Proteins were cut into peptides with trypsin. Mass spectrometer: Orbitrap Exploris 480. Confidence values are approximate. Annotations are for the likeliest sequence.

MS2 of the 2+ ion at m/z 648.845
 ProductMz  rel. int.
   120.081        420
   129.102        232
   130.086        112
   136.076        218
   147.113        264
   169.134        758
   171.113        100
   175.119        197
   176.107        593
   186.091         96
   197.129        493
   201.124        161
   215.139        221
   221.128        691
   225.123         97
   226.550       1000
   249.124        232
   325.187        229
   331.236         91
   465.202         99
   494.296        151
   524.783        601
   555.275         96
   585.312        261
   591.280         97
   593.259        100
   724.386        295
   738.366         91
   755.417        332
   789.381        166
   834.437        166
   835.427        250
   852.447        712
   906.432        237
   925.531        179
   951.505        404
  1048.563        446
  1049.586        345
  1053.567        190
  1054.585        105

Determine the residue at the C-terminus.
It is lysine (K).

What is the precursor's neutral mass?
The calculation (m/z − 1.00728) × 2 returns 1295.675 Da.

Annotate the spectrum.
147.113 (y1) | 331.236 (y3) | 494.296 (y4) | 724.386 (y6) | 852.447 (y7) | 951.505 (y8) | 1048.563 (y9) | 524.783 (y9++) | 249.124 (b2) | 129.102 (y1-H2O) | 130.086 (y1-NH3) | 834.437 (y7-H2O) | 835.427 (y7-NH3) | 221.128 (a2) | 169.134 (internal PV-CO) | 197.129 (internal PV) | 325.187 (internal PVQ) | 555.275 (internal PVQTE) | 120.081 (imm. F) | 136.076 (imm. Y)

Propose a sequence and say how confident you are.
FTPVQTEYAIK, probability 0.99

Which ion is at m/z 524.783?
m/z 524.783 corresponds to y9++, i.e. the last 9 residues (PVQTEYAIK), charge 2+.